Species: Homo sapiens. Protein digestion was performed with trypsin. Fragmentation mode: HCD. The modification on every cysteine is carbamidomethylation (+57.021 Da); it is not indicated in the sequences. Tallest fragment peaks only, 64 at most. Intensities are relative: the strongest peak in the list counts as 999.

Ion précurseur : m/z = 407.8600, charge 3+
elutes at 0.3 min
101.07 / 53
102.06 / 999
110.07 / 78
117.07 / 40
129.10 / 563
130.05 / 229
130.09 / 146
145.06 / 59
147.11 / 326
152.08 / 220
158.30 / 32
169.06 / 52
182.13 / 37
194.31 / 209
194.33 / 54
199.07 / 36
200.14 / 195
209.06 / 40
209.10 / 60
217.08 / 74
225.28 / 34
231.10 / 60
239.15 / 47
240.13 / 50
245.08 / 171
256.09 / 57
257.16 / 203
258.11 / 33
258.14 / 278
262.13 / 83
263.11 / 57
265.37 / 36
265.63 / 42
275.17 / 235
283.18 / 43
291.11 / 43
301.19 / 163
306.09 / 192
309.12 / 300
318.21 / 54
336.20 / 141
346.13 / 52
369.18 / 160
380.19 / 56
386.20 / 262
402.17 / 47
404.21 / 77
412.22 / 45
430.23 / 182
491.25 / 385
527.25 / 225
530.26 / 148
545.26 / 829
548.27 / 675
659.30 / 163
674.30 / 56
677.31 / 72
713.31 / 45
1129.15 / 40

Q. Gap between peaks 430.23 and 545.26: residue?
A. The residue matching the gap of 115.03 is aspartate (D), residue mass 115.03.

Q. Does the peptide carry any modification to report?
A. Negative.

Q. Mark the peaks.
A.
147.11,y1 +K
275.17,y2 +Q
404.21,y3 +E
491.25,y4 +S
548.27,y5 +G
677.31,y6 +E
200.14,b2 +KA
301.19,b3 +T
430.23,b4 +E
545.26,b5 +D
674.30,b6 +E
129.10,y1-H2O
130.09,y1-NH3
257.16,y2-H2O
258.14,y2-NH3
386.20,y3-H2O
530.26,y5-H2O
265.63,y5-H2O(2+)
659.30,y6-H2O
182.13,b2-H2O
283.18,b3-H2O
412.22,b4-H2O
527.25,b5-H2O
713.31,b7-H2O
117.07,internal GS-CO
145.06,internal GS
199.07,internal SE-H2O
217.08,internal SE
231.10,internal TE
245.08,internal ED
346.13,internal TED
101.07,immonium Q
102.06,immonium E

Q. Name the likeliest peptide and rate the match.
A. KATEDEGSEQK
Confidence in the match: probable
Could also be: none

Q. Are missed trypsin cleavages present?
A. Uncut after K1; total 1.

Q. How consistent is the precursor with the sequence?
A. The calculated value is m/z 407.8580, and the resulting error is +5.0 ppm.

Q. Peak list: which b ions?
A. b2, b3, b4, b5 and b6.